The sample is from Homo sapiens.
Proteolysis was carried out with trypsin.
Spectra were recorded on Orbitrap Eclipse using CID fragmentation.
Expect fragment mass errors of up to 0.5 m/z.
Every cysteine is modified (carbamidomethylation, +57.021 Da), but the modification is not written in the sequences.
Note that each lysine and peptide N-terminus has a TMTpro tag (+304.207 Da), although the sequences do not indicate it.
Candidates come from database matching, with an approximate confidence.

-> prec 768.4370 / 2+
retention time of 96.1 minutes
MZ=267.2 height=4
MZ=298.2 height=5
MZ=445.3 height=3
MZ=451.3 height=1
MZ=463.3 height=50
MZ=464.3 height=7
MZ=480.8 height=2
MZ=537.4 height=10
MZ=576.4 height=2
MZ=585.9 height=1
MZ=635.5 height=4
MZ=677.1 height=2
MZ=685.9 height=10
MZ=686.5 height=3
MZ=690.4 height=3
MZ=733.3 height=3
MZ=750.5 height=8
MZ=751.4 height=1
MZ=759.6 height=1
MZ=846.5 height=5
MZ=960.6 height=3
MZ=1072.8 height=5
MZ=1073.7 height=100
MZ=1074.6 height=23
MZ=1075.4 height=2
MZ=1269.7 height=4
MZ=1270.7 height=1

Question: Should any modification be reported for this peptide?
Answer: No, there is none to report.

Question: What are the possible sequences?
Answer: AEVEINIPVTF
P(correct): 99%

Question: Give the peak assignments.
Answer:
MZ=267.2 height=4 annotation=y2
MZ=298.2 height=5 annotation=?
MZ=445.3 height=3 annotation=y4-H2O
MZ=451.3 height=1 annotation=?
MZ=463.3 height=50 annotation=y4
MZ=464.3 height=7 annotation=y4 iso1
MZ=480.8 height=2 annotation=?
MZ=537.4 height=10 annotation=?
MZ=576.4 height=2 annotation=?
MZ=585.9 height=1 annotation=?
MZ=635.5 height=4 annotation=?
MZ=677.1 height=2 annotation=?
MZ=685.9 height=10 annotation=?
MZ=686.5 height=3 annotation=?
MZ=690.4 height=3 annotation=y6
MZ=733.3 height=3 annotation=b4
MZ=750.5 height=8 annotation=?
MZ=751.4 height=1 annotation=?
MZ=759.6 height=1 annotation=?
MZ=846.5 height=5 annotation=b5
MZ=960.6 height=3 annotation=b6
MZ=1072.8 height=5 annotation=?
MZ=1073.7 height=100 annotation=b7
MZ=1074.6 height=23 annotation=b7 iso1
MZ=1075.4 height=2 annotation=?
MZ=1269.7 height=4 annotation=b9
MZ=1270.7 height=1 annotation=b9 iso1

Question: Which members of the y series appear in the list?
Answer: y2, y4 and y6.

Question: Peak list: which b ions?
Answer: b4, b5, b6, b7 and b9.

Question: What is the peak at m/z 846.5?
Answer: m/z 846.5 corresponds to b5, i.e. the first 5 residues (AEVEI), charge 1+.

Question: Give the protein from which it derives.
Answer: Retinoid isomerohydrolase (RPE65, Q16518), residues 516 to 526.